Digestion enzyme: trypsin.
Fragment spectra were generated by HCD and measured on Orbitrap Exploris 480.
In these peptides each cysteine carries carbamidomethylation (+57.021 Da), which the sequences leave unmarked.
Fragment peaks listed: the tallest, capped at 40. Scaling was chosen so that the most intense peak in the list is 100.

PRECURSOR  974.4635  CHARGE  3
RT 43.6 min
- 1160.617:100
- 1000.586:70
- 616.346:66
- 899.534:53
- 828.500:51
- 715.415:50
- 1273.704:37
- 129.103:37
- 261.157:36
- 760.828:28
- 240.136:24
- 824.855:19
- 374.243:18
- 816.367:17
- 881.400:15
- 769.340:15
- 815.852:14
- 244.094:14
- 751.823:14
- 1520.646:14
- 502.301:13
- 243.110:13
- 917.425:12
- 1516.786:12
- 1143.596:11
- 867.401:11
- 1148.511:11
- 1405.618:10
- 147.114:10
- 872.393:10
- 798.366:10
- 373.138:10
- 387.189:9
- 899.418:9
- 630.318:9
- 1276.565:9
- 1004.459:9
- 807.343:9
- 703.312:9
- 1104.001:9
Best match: EKEKDGETSGSQEDQLCTALVNQLNK
Assignment confidence: very strong
Molecular formula: C118H197N35O49S
Mass error: -1.1 ppm
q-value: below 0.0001
Measured neutral mass: 2920.369 Da
Fragment matches: 129.103 -> y1-H2O | 147.114 -> y1 | 240.136 -> b2-H2O | 243.110 -> int NQ | 244.094 -> int DQ | 261.157 -> y2 | 373.138 -> int QED | 374.243 -> y3 | 387.189 -> b3 | 502.301 -> y4 | 616.346 -> y5 | 630.318 -> b5 | 703.312 -> b13(2+) | 715.415 -> y6 | 751.823 -> b14-H2O(2+) | 760.828 -> b14(2+) | 798.366 -> b7-H2O | 815.852 -> b15-H2O(2+) | 824.855 -> b15(2+) | 828.500 -> y7 | 872.393 -> b16-H2O(2+) | 881.400 -> b16(2+) | 899.418 -> b8-H2O | 899.534 -> y8 | 917.425 -> b8 | 1000.586 -> y9 | 1004.459 -> b9 | 1104.001 -> b20(2+) | 1143.596 -> y10-NH3 | 1148.511 -> b11 | 1160.617 -> y10 | 1273.704 -> y11 | 1276.565 -> b12 | 1405.618 -> b13 | 1516.786 -> y13 | 1520.646 -> b14